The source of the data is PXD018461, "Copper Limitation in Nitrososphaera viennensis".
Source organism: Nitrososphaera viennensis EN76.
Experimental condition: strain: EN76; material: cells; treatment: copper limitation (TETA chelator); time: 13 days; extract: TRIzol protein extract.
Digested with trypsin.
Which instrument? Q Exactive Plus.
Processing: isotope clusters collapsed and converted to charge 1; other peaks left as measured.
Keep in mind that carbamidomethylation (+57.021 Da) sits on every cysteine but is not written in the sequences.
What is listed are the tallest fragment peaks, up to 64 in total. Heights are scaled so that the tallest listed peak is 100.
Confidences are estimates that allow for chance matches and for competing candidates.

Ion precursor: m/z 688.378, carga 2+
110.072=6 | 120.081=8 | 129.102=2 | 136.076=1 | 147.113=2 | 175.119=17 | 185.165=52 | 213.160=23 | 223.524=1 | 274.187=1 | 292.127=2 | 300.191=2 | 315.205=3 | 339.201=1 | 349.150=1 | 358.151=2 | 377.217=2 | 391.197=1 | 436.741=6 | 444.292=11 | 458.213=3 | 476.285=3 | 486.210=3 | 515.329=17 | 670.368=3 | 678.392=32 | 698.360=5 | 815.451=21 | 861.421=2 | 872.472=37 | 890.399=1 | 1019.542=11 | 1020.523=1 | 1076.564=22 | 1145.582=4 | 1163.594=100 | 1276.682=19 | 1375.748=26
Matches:
1. VLSGFGHYAGLVR: firm, 99%
Theoretical neutral mass: 1374.7408 Da
Share of listed intensity explained: 95%
Protein's organism: Nitrososphaera viennensis
Matched peaks:
110.072=6 (immonium H) | 120.081=8 (immonium F) | 129.102=2 (unassigned) | 136.076=1 (immonium Y) | 147.113=2 (unassigned) | 175.119=17 (y1+) | 185.165=52 (a2+) | 213.160=23 (b2+) | 223.524=1 (unassigned) | 274.187=1 (y2+) | 292.127=2 (internal SGF) | 300.191=2 (b3+) | 315.205=3 (unassigned) | 339.201=1 (b4-H2O+) | 349.150=1 (internal SGFG) | 358.151=2 (internal GHY) | 377.217=2 (unassigned) | 391.197=1 (unassigned) | 436.741=6 (y8++) | 444.292=11 (y4+) | 458.213=3 (unassigned) | 476.285=3 (unassigned) | 486.210=3 (unassigned) | 515.329=17 (y5+) | 670.368=3 (a7+) | 678.392=32 (y6+) | 698.360=5 (b7+) | 815.451=21 (y7+) | 861.421=2 (b8+) | 872.472=37 (y8+) | 890.399=1 (unassigned) | 1019.542=11 (y9+) | 1020.523=1 (unassigned) | 1076.564=22 (y10+) | 1145.582=4 (y11-H2O+) | 1163.594=100 (y11+) | 1276.682=19 (y12+) | 1375.748=26 (precursor+)